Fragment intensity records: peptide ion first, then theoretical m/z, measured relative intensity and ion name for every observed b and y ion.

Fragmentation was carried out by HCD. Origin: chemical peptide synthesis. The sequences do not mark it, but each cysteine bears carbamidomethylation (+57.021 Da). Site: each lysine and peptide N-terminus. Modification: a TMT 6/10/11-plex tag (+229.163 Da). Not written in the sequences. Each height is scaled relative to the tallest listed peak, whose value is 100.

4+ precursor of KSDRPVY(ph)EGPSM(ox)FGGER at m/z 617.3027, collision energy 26
175.119	38	y1
283.140	14	y5(2+)
356.658	17	y6(2+)
361.183	13	y3
395.247	30	b3(2+)
418.204	68	y4
448.700	72	y8(2+)
462.251	9	b7(3+)
473.298	20	b4(2+)
477.211	29	y9(2+)
505.265	73	b8(3+)
524.273	100	b9(3+)
556.623	20	b10(3+)
565.273	92	y5
585.634	55	b11(3+)
634.646	58	b12(3+)
683.669	43	b13(3+)
712.308	17	y6
721.683	18	b15(3+)
757.394	23	b8(2+)
761.308	15	y13(2+)
764.697	32	b16(3+)
785.905	65	b9(2+)
839.358	16	y14(2+)
877.948	12	b11(2+)
896.393	14	y8
951.465	15	b12(2+)
953.415	14	y9

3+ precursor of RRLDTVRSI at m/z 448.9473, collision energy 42
132.102	18	y1
193.639	3	b1(2+)
219.134	19	y2
271.690	26	b2(2+)
328.232	22	b3(2+)
375.235	30	y3
385.745	100	b4(2+)
436.269	12	b5(2+)
474.303	15	y4
485.803	38	b6(2+)
563.854	5	b7(2+)
575.351	68	y5
690.378	31	y6
803.462	12	y7

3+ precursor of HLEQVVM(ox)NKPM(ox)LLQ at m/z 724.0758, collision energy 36
147.076	30	y1
260.160	13	y2
305.182	10	b3(2+)
367.229	25	b1
369.211	100	b4(2+)
373.245	2	y3
418.745	35	b5(2+)
468.279	6	b6(2+)
480.313	15	b2
541.797	4	b7(2+)
609.356	36	b3
617.333	14	y5
618.338	4	y8(2+)
737.414	46	b4
777.447	39	b9(2+)
825.974	2	b10(2+)
836.483	29	b5
899.491	4	b11(2+)
935.551	12	b6
956.033	1	b12(2+)
974.591	2	y6
1082.587	2	b7
1088.634	3	y7
1196.630	2	b8
1235.669	2	y8
1334.737	1	y9

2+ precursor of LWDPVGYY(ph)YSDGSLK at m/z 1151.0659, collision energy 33
343.254	24	b1
376.276	44	y1
489.360	6	y2
529.334	14	b2
576.392	4	y3
633.413	33	y4
644.361	100	b3
741.413	3	b4
748.440	4	y5
829.389	2	y12(2+)
835.472	4	y6
840.482	10	b5
897.503	3	b6
998.536	4	y7
1060.567	2	b7
1241.565	2	y8
1461.650	6	y10
1657.771	11	y12
1668.719	2	b11

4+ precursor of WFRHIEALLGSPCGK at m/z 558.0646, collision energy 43
297.168	9	y3(2+)
345.694	41	y4(2+)
360.213	4	b3(2+)
366.873	1	b6(3+)
376.276	20	y1
390.552	2	b7(3+)
416.250	5	b1
428.247	1	b8(3+)
428.743	8	b4(2+)
433.297	99	y2
485.285	7	b5(2+)
549.806	71	b6(2+)
563.318	3	b2
585.325	100	b7(2+)
593.328	80	y3
641.867	66	b8(2+)
690.381	16	y4
698.409	17	b9(2+)
719.419	3	b3
726.919	19	b10(2+)
770.435	2	b11(2+)
856.478	1	b4
1098.605	2	b6
1169.642	2	b7
1282.726	1	b8

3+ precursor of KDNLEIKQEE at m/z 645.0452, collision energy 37
148.060	6	y1
294.218	6	b1(2+)
351.731	100	b2(2+)
405.162	2	y3
408.753	35	b3(2+)
465.295	15	b4(2+)
529.816	72	b5(2+)
586.358	21	b6(2+)
587.428	4	b1
702.455	10	b2
762.419	27	y4
764.987	6	b7(2+)
816.498	14	b3
875.504	23	y5
929.582	4	b4
1004.546	11	y6
1058.625	19	b5
1117.630	6	y7
1171.709	9	b6
1231.673	11	y8
1346.700	4	y9

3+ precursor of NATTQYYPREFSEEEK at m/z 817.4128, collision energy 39
344.213	100	b1
376.276	80	y1
415.250	56	b2
505.318	44	y2
516.298	45	b3
617.346	31	b4
634.361	41	y3
662.846	11	b9(2+)
690.354	19	y9(2+)
745.404	87	b5
763.404	13	y4
771.885	7	y10(2+)
850.436	25	y5
853.417	6	y11(2+)
908.468	47	b6
908.939	10	b13(2+)
917.446	4	y12(2+)
967.970	8	y13(2+)
973.460	7	b14(2+)
997.504	17	y6
1018.494	10	y14(2+)
1037.981	7	b15(2+)
1054.013	13	y15(2+)
1071.531	19	b7
1126.547	20	y7
1379.700	2	y9

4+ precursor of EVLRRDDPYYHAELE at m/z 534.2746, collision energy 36
148.060	8	y1
261.145	5	y2
333.536	6	b6(3+)
359.213	2	b1
371.879	100	b7(3+)
442.287	2	b5(2+)
458.281	1	b2
458.584	2	b9(3+)
499.801	2	b6(2+)
512.938	12	b10(3+)
557.314	18	b7(2+)
558.625	15	b11(3+)
582.304	7	b12(3+)
598.283	1	y5
625.318	10	b13(3+)
687.372	2	b9(2+)
768.904	3	b10(2+)
1021.463	2	y8